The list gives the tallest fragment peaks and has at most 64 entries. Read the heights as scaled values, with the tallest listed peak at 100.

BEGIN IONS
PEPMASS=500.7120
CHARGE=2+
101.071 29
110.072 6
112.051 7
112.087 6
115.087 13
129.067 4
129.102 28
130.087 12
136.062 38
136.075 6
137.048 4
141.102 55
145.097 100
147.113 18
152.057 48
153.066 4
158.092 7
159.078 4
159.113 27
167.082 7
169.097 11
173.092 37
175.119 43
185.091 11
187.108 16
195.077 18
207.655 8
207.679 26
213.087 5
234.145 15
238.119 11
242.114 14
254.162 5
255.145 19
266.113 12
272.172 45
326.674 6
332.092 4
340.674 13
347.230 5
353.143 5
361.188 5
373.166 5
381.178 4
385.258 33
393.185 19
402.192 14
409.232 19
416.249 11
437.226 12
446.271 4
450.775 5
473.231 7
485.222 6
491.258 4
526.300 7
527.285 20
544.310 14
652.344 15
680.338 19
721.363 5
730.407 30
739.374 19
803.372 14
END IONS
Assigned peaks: [(175.119, "y(1) +R"), (272.172, "y(2) +P"), (385.258, "y(3) +L"), (187.108, "b(2) +VS"), (158.092, "y(1)-17"), (254.162, "y(2)-18"), (255.145, "y(2)-17"), (803.372, "y(7)-98"), (402.192, "y(7)-98(2+)"), (169.097, "b(2)-18"), (159.113, "a(2)"), (112.087, "imm. R-17")]
Best hit: VSS(ph)M(ox)DLPR (prob. 90%); or VS(ph)SM(ox)DLPR (prob. 10%)
Mods: phosphorylation on S3 and oxidation on M4
Formula: C37H66N11O17PS
Explained intensity: 23%
Bonds covered: 4 of 7
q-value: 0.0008

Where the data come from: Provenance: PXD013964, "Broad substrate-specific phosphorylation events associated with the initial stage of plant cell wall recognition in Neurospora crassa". The sample material stems from Neurospora crassa. Sample details: strain: FGSC 2489; genotype: wild type; medium: Vogel's salts, pre-grown on 2% sucrose; treatment: D-galacturonic acid + L-rhamnose; dose: 1 mM each; time: 2 minute; extract: IMAC phosphopeptide enrichment. Proteolytic enzyme: trypsin. Measurements were performed with Q Exactive as the instrument.